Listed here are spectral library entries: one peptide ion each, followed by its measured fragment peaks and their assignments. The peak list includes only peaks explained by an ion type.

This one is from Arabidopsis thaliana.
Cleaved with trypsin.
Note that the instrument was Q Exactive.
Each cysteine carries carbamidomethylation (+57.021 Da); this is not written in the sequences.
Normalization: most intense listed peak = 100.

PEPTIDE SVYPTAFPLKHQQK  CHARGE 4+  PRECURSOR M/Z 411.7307
[439.76,100] y7++
[513.30,22] y8++
[540.29,24] y4
[548.81,15] y9++
[599.34,31] y10++
[601.31,12] b6-H2O
[647.87,19] y11++
[668.39,30] y5
[781.47,20] y6
[878.53,31] y7
Probability: 0.99